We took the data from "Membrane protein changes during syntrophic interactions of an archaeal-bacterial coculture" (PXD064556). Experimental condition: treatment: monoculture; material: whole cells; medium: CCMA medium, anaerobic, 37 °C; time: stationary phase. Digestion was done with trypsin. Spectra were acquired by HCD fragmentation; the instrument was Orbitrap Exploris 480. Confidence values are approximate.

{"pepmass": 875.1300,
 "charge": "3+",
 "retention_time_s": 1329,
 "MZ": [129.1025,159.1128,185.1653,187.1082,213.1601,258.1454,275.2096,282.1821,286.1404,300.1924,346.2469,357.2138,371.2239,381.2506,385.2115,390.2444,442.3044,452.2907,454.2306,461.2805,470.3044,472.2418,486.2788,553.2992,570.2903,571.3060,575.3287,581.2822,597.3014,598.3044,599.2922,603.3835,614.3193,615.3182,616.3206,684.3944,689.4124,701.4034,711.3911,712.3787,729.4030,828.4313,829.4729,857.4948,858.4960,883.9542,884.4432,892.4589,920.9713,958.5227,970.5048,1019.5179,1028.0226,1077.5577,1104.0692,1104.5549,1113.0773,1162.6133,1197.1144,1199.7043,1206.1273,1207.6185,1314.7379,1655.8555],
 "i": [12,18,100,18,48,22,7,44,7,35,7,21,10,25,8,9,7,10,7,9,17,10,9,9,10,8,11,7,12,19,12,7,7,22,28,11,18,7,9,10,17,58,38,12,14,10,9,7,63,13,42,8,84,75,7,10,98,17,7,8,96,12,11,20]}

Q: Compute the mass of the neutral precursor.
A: A neutral mass of 2622.368 Da follows from (m/z − 1.00728) × 3.

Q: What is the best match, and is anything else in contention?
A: VISVAVDVGQPEDDLKEPEEKAKK
Probability: 90%

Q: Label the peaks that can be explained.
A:
- 185.17: a2
- 1113.08: y20²⁺
- 1206.13: y22²⁺
- 1028.02: y18²⁺
- 1077.56: y19²⁺
- 920.97: y16²⁺
- 828.43: y14²⁺
- 213.16: b2
- 282.18: b3-H2O
- 970.50: y17²⁺
- 829.47: y7
- 300.19: b3
- 381.25: b4-H2O
- 258.15: int(KE)
- 357.21: int(DLK)
- 1655.86: y14
- 187.11: int(SV)
- 159.11: int(SV-CO)
- 470.30: b5
- 1162.61: y21²⁺
- 958.52: y8
- 129.10: y1-H2O
- 684.39: b7
- 1314.74: y11
- 1104.55: y20-NH3²⁺
- 472.24: int(DDLK)
- 883.95: y15-NH3²⁺
- 452.29: b5-H2O
- 1199.70: y10
- 385.21: int(VAVD)
- 1019.52: y18-NH3²⁺
- 346.25: y3
- 1104.07: y20-H2O²⁺
- 286.14: int(AVD)
- 442.30: a5
- 1197.11: y22-H2O²⁺
- 892.46: y15²⁺
- 275.21: y2
- 603.38: y5

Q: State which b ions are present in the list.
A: b2, b3, b5 and b7.

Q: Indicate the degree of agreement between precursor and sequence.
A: The mass error is -2.7 ppm, as the calculated m/z is 875.1324.